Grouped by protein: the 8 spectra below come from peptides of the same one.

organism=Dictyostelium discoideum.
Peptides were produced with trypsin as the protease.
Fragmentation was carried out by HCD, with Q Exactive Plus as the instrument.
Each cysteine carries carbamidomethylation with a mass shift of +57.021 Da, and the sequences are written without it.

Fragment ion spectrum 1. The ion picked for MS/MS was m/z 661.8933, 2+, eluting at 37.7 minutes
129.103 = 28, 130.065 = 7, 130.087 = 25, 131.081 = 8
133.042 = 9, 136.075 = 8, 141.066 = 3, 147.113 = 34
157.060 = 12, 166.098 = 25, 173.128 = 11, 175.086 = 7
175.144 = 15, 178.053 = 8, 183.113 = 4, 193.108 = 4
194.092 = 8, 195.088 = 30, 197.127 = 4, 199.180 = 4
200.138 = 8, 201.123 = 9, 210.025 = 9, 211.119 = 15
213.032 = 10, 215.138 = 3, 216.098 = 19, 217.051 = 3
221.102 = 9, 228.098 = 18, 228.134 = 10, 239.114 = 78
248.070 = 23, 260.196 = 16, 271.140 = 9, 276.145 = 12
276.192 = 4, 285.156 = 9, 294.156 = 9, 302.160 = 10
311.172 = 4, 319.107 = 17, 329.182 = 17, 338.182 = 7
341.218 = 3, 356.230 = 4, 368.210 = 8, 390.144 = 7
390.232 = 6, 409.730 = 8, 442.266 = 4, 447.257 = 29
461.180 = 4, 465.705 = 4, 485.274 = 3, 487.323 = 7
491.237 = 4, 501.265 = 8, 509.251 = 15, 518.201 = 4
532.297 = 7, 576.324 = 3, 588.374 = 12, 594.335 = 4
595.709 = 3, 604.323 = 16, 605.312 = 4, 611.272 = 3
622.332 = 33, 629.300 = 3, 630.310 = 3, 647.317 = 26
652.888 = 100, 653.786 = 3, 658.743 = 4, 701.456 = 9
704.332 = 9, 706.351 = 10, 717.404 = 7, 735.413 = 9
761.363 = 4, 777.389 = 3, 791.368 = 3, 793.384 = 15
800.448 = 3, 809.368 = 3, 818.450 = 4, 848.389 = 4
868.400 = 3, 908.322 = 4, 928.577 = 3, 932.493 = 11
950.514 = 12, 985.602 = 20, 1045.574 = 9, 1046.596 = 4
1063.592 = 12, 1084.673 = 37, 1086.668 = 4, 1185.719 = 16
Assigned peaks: {"129.103": "y1-H2O", "130.087": "y1-NH3", "147.113": "y1", "173.128": "int. TV-CO", "183.113": "int. TV-H2O", "197.127": "int. IT-H2O", "200.138": "int. NI-CO", "201.123": "int. TV", "211.119": "a2", "215.138": "int. IT", "216.098": "int. TN", "221.102": "b2-H2O", "228.134": "int. NI", "239.114": "b2", "260.196": "y2", "271.140": "int. VGN", "285.156": "int. GNI", "311.172": "int. ITN-H2O", "329.182": "int. ITN", "338.182": "b3", "341.218": "int. NII", "368.210": "b7++", "409.730": "b8-H2O++", "442.266": "int. NIIT", "487.323": "y4", "491.237": "b5-H2O", "509.251": "b5", "532.297": "b10++", "588.374": "y5", "594.335": "a6", "604.323": "b6-H2O", "622.332": "b6", "652.888": "precursor-H2O++", "701.456": "y6", "717.404": "b7-H2O", "735.413": "b7", "818.450": "b8-H2O", "928.577": "y8", "932.493": "b9-H2O", "950.514": "b9", "985.602": "y9", "1045.574": "b10-H2O", "1063.592": "b10", "1084.673": "y10", "1185.719": "y11"}
ID: HTVGNIITNLIK
Estimated confidence: 0.99

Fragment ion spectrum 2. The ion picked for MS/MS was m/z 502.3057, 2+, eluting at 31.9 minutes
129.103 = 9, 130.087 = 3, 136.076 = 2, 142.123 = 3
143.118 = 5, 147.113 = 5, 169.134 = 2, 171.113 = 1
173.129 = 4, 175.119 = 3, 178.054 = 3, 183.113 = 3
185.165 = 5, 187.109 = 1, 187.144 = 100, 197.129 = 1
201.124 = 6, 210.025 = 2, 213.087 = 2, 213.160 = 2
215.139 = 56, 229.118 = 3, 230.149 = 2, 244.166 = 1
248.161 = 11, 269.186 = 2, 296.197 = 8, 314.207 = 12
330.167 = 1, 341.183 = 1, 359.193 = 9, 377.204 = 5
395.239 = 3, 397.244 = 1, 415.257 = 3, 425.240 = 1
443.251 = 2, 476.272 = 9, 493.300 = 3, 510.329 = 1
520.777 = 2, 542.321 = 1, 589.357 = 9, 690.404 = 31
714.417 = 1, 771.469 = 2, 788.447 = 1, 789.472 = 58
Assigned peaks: {"129.103": "y1-H2O", "130.087": "y1-NH3", "147.113": "y1", "173.129": "int. VT-CO", "183.113": "int. VT-H2O", "185.165": "int. LV-CO", "187.144": "a2", "197.129": "b2-H2O", "201.124": "int. VT", "213.160": "int. LV", "215.139": "b2", "229.118": "int. VE", "230.149": "y2-H2O", "248.161": "y2", "296.197": "b3-H2O", "314.207": "b3", "330.167": "int. VET", "359.193": "y3-H2O", "377.204": "y3", "395.239": "y7++", "397.244": "b4-H2O", "415.257": "b4", "443.251": "int. TLVE", "476.272": "y4", "493.300": "precursor-H2O++", "510.329": "b5-H2O", "589.357": "y5", "690.404": "y6", "771.469": "y7-H2O", "789.472": "y7"}
ID: TLVTLVETK
Estimated confidence: 0.99

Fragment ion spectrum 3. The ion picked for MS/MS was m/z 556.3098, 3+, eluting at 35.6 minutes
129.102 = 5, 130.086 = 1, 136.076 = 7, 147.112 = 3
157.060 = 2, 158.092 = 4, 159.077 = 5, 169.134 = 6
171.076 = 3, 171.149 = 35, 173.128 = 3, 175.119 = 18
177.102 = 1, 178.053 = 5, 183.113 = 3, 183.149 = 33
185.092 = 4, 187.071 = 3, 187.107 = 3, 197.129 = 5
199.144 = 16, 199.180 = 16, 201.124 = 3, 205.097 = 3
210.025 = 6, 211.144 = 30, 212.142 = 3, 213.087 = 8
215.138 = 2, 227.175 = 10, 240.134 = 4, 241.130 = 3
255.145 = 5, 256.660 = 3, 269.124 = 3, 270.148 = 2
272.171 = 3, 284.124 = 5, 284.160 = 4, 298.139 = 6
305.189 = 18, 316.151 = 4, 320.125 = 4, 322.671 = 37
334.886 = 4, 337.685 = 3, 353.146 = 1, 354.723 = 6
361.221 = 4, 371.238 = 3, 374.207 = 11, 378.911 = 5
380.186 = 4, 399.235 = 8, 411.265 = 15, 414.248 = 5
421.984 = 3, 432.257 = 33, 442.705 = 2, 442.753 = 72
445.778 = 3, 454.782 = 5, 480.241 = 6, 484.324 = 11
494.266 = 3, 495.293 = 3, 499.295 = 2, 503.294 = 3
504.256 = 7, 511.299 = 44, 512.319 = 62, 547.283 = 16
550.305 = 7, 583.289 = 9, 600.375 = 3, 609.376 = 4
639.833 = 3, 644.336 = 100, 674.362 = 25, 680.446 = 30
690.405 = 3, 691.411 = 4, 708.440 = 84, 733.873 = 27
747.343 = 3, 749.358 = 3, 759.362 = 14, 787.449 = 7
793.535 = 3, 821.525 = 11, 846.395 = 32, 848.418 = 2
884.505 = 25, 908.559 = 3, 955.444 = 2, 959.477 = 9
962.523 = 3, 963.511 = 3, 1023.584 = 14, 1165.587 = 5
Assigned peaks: {"158.092": "y1-NH3", "159.077": "int. AS", "169.134": "int. PV-CO", "173.128": "int. LS-CO", "175.119": "y1", "183.113": "int. LS-H2O", "183.149": "int. LP-CO", "185.092": "int. DP-CO", "187.071": "int. DA", "187.107": "int. SV", "197.129": "int. PV", "199.180": "int. IL-CO", "201.124": "int. LS", "211.144": "int. LP", "213.087": "int. DP", "227.175": "int. IL", "256.660": "b4++", "269.124": "b2-NH3", "284.124": "int. PDA", "298.139": "int. LSD-H2O", "305.189": "b5++", "316.151": "int. LSD", "322.671": "y6++", "354.723": "b6++", "361.221": "y3", "371.238": "a3", "380.186": "y7++", "399.235": "b3", "411.265": "b7++", "414.248": "y4-H2O", "432.257": "y4", "445.778": "b8-H2O++", "454.782": "b8++", "480.241": "y9++", "484.324": "a4", "495.293": "b4-NH3", "503.294": "b9-H2O++", "512.319": "b4", "547.283": "y5", "550.305": "precursor-H2O+++", "609.376": "b5", "644.336": "y6", "680.446": "a6", "691.411": "b6-NH3", "708.440": "b6", "759.362": "y7", "793.535": "a7", "821.525": "b7", "846.395": "y8", "908.559": "b8", "959.477": "y9", "1023.584": "b9"}
ID: REILPVLSDPDASVR
Estimated confidence: 0.99

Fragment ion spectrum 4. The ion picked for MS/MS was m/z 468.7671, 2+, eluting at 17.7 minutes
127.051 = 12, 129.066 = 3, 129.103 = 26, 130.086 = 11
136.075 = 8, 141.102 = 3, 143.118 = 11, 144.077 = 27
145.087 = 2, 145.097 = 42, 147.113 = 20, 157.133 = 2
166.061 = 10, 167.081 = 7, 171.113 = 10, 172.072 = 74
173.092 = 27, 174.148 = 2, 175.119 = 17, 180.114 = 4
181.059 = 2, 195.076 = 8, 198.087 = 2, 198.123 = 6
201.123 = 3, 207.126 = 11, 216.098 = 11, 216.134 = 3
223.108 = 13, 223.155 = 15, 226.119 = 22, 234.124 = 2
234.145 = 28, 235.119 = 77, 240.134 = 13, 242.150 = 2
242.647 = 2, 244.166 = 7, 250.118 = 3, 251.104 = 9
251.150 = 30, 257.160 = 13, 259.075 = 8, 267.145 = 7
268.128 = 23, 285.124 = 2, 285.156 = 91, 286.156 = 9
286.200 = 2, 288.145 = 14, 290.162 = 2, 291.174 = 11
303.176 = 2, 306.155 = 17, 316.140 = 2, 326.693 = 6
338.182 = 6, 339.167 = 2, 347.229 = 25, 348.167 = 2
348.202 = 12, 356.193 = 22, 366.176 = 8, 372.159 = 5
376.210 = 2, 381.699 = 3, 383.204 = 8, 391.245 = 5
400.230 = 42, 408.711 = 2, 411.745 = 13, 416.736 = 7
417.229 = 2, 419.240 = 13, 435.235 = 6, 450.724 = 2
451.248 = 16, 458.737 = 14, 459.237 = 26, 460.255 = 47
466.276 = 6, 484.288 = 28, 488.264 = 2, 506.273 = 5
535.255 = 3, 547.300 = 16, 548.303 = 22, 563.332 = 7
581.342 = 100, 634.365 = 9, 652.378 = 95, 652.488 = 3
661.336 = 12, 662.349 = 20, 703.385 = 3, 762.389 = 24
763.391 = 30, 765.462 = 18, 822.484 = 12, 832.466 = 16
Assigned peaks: {"129.103": "y1-H2O", "130.086": "y1-NH3", "143.118": "int. GL-CO", "144.077": "a2", "147.113": "y1", "171.113": "int. GL", "172.072": "b2", "201.123": "int. LS", "207.126": "int. PH-CO", "216.134": "y2-H2O", "223.155": "int. HL-CO", "234.145": "y2", "235.119": "int. PH", "242.150": "int. GLA", "242.647": "y4++", "251.150": "int. HL", "257.160": "a3", "267.145": "b3-H2O", "268.128": "b3-NH3", "285.156": "b3", "291.174": "y5++", "306.155": "int. APH", "326.693": "y6++", "338.182": "b4-H2O", "339.167": "b4-NH3", "347.229": "y3", "348.202": "int. PHL", "356.193": "b4", "411.745": "y8++", "419.240": "int. LAPH", "435.235": "b5-H2O", "460.255": "precursor-NH3++", "466.276": "y4-H2O", "484.288": "y4", "563.332": "y5-H2O", "581.342": "y5", "634.365": "y6-H2O", "652.378": "y6", "703.385": "b7", "765.462": "y7", "822.484": "y8"}
ID: NGLAPHLSK
Estimated confidence: 0.99
Probably co-isolated: TATNFPQR (2+, m/z 467.74): b2 173.092, y1 175.119, y2 303.176, y3 400.230, b5 535.255, y4 547.300, y6 762.389

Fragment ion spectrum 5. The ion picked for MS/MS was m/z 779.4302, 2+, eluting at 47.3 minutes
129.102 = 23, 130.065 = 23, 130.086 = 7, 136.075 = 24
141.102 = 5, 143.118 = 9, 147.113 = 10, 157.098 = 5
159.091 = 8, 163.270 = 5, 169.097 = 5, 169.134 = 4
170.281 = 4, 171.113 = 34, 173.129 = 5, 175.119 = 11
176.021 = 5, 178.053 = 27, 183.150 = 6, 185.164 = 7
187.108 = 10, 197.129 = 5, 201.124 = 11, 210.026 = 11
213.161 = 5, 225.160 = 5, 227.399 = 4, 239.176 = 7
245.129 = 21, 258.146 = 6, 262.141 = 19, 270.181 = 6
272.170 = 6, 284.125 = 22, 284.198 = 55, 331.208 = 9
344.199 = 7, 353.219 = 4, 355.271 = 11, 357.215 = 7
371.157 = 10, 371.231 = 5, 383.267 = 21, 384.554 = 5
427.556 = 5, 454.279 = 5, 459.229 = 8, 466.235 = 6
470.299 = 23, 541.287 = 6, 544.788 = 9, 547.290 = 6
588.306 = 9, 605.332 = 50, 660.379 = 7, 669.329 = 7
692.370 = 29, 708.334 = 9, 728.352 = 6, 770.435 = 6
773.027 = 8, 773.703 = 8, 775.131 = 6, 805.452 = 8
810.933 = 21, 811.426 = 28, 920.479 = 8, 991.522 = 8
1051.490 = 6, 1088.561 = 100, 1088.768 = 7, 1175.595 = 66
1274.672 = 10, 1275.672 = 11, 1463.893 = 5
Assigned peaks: {"129.102": "y1-H2O", "130.086": "y1-NH3", "141.102": "int. PA-CO", "143.118": "a2", "147.113": "y1", "169.097": "int. PA", "171.113": "b2", "173.129": "int. IS-CO", "187.108": "int. VS", "201.124": "int. IS", "213.161": "int. IV", "245.129": "int. PF", "262.141": "y2", "270.181": "int. GIV", "284.125": "int. PAD", "284.198": "b3", "344.199": "int. PFV", "355.271": "a4", "357.215": "int. GIVS", "371.157": "int. SPAD", "383.267": "b4", "459.229": "int. PFVD", "470.299": "b5", "544.788": "y10++", "588.306": "y11++", "605.332": "y5", "692.370": "y6", "770.435": "precursor-H2O++", "805.452": "y7", "920.479": "y8", "991.522": "y9", "1088.561": "y10", "1175.595": "y11", "1274.672": "y12", "1275.672": "y12 isotope"}
ID: LGIVSPADISPFVDK
Estimated confidence: 0.99

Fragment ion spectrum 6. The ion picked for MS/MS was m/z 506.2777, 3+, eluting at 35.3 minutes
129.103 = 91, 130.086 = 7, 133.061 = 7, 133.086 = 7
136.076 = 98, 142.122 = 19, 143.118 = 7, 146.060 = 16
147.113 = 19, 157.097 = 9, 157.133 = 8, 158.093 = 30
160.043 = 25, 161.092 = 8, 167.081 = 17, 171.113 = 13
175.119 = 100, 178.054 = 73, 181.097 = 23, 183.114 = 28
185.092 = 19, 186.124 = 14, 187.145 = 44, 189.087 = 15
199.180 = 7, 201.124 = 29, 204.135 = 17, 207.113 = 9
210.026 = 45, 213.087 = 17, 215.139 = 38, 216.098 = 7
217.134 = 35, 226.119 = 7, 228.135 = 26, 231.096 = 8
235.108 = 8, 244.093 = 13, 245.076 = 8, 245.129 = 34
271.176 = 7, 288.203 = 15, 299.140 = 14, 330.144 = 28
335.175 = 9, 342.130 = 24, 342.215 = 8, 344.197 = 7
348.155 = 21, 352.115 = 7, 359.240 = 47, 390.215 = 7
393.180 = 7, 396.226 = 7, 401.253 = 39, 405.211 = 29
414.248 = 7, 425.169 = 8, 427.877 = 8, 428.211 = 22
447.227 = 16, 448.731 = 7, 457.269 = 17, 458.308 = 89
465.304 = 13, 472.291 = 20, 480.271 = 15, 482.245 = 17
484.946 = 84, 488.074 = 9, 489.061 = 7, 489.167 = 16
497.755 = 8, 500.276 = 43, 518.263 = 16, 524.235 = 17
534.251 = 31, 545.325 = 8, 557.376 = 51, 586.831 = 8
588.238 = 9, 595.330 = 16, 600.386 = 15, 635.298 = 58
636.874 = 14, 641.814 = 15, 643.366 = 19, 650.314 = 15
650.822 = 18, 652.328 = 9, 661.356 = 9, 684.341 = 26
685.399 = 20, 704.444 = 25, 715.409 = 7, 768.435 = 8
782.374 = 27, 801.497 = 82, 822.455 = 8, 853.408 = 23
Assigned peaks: {"158.093": "y1-NH3", "175.119": "y1", "181.097": "b2-CH4SO", "271.176": "y2-NH3", "288.203": "y2", "342.130": "int. PDE", "342.215": "y3-NH3", "344.197": "int. PFV", "359.240": "y3", "401.253": "y7++", "425.169": "b4-CH4SO", "457.269": "y12+++", "458.308": "y4", "465.304": "y8++", "472.291": "int. VKPF", "484.946": "precursor-CH4SO+++", "489.167": "b4", "500.276": "precursor-H2O+++", "524.235": "b5-CH4SO", "557.376": "y5", "588.238": "b5", "636.874": "y11++", "652.328": "b6-CH4SO", "685.399": "y12++", "704.444": "y6", "801.497": "y7"}
ID: M(ox)PDEVKPFVVAIR
Estimated confidence: 0.99

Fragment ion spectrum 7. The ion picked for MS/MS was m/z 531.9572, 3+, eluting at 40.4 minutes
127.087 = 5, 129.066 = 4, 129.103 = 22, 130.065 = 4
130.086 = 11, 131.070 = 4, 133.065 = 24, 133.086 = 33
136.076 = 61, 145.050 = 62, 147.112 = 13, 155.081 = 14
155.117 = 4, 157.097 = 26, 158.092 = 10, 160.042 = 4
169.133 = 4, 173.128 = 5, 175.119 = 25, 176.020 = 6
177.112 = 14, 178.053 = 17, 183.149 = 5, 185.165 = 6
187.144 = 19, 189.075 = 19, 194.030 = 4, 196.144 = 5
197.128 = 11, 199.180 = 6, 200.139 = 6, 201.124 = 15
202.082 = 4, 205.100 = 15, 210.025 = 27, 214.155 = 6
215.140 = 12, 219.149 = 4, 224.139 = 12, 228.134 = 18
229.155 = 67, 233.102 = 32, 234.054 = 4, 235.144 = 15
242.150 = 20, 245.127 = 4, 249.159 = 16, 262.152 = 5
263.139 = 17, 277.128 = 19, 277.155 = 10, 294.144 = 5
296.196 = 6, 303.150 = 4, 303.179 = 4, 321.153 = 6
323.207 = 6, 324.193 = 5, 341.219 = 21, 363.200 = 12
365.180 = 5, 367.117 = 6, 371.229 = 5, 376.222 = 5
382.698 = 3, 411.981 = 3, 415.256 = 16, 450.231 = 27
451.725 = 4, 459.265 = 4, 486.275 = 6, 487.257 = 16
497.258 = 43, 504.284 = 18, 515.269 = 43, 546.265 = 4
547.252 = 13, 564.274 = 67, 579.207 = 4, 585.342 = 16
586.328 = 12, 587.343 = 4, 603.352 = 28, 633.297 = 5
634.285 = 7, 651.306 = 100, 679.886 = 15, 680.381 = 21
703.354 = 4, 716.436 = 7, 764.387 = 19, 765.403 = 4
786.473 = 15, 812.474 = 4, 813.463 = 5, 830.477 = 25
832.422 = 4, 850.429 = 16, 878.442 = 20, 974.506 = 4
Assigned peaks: {"136.076": "imm. Y", "158.092": "y1-NH3", "173.128": "int. LS-CO", "175.119": "y1", "200.139": "int. LN-CO", "201.124": "int. LS", "202.082": "int. SN", "214.155": "a2", "224.139": "b2-H2O", "228.134": "int. LN", "235.144": "int. VY-CO", "242.150": "b2", "245.127": "y2-NH3", "262.152": "y2", "263.139": "int. VY", "323.207": "b3-H2O", "324.193": "b3-NH3", "341.219": "b3", "363.200": "y3", "376.222": "int. LVY", "382.698": "y7++", "450.231": "y4", "486.275": "b4-H2O", "487.257": "b4-NH3", "504.284": "b4", "546.265": "y5-H2O", "547.252": "y5-NH3", "564.274": "y5", "585.342": "b5-H2O", "586.328": "b5-NH3", "603.352": "b5", "633.297": "y6-H2O", "634.285": "y6-NH3", "651.306": "y6", "716.436": "b6", "764.387": "y7", "812.474": "b7-H2O", "830.477": "b7", "878.442": "y8"}
ID: QLVYVLNLSNSTSR
Estimated confidence: 0.99

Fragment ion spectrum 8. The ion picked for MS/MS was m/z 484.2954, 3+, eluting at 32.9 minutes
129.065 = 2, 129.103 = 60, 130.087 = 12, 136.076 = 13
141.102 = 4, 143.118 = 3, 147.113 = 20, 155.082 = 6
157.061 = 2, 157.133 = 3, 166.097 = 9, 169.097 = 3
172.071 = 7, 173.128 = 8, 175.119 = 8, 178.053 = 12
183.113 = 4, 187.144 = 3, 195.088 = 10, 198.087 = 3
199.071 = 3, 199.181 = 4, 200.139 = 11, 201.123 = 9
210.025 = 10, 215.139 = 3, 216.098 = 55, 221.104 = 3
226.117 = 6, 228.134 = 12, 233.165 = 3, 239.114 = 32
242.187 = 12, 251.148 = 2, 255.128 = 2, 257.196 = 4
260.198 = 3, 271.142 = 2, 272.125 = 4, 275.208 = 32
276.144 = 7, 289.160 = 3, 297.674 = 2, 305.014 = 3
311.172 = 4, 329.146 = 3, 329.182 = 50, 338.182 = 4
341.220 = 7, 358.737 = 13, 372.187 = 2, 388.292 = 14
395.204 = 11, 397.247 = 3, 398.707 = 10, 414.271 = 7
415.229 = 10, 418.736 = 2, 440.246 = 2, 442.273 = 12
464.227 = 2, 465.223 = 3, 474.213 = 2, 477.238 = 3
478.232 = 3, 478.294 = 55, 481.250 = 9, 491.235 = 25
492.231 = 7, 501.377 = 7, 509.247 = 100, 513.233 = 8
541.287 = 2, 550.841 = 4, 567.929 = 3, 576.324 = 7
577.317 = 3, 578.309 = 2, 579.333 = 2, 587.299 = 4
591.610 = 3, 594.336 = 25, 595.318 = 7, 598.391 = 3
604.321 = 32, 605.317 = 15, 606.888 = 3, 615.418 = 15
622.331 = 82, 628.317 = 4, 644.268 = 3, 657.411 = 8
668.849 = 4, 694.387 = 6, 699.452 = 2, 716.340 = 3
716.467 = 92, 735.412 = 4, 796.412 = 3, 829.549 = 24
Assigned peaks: {"129.103": "y1-H2O", "130.087": "y1-NH3", "147.113": "y1", "172.071": "int. GN", "173.128": "int. TV-CO", "183.113": "int. TV-H2O", "187.144": "int. IT-CO", "198.087": "int. TN-H2O", "200.139": "int. NI-CO", "201.123": "int. TV", "215.139": "int. IT", "216.098": "int. TN", "221.104": "b2-H2O", "228.134": "int. NI", "239.114": "b2", "242.187": "int. IK", "255.128": "b5++", "257.196": "y2-H2O", "271.142": "int. VGN", "275.208": "y2", "311.172": "int. ITN-H2O", "329.182": "int. ITN", "338.182": "b3", "341.220": "int. NII", "358.737": "y6++", "372.187": "int. TVGN", "388.292": "y3", "395.204": "b4", "418.736": "b8++", "478.294": "precursor-H2O+++", "481.250": "a5", "491.235": "b5-H2O", "501.377": "y4", "509.247": "b5", "594.336": "a6", "598.391": "y5-NH3", "604.321": "b6-H2O", "606.888": "y11++", "615.418": "y5", "622.331": "b6", "657.411": "y12++", "716.467": "y6", "735.412": "b7", "829.549": "y7"}
ID: HTVGNIITNLIKK
Estimated confidence: 0.99

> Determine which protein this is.
Transportin (tnpo, Q55CQ7).

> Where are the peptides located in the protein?
QLVYVLNLSNSTSR (13-26), REILPVLSDPDASVR (91-105), HTVGNIITNLIK (106-117), HTVGNIITNLIKK (106-118), TLVTLVETK (236-244), NGLAPHLSK (464-472), MPDEVKPFVVAIR (775-787), LGIVSPADISPFVDK (814-828).

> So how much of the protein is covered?
9% coverage, from 88 of 931 residues.